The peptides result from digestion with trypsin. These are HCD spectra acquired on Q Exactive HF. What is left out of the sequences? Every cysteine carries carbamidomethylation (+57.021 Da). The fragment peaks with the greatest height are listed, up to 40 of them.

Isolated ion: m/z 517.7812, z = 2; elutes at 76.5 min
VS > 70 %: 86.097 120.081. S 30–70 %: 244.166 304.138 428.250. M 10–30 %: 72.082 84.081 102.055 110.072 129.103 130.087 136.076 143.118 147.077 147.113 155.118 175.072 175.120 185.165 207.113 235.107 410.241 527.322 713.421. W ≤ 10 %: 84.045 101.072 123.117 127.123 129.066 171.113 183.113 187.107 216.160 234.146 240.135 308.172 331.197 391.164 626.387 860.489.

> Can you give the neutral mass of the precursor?
It is 1033.548 Da, since (m/z − 1.00728) × 2 gives that value.

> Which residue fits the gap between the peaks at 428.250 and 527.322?
Gap: 99.072 | Match: valine (V) | Residue mass: 99.068

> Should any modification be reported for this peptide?
None to report.

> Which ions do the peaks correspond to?
120.08 is immonium F | 428.25 is y4 | 244.17 is y2 | 72.08 is immonium V | 84.08 is immonium K-17 | 129.10 is y1-18 | 713.42 is y7 | 147.11 is y1 | 147.08 is a2 | 130.09 is y1-17 | 207.11 is internal SF-28 | 527.32 is y5 | 410.24 is y4-18 | 175.07 is b2 | 235.11 is internal SF | 626.39 is y6 | 187.11 is internal SV | 331.20 is y3 | 391.16 is b4-18 | 860.49 is y8

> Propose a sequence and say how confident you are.
SSFSVVPSPK (99%)

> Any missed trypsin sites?
None present.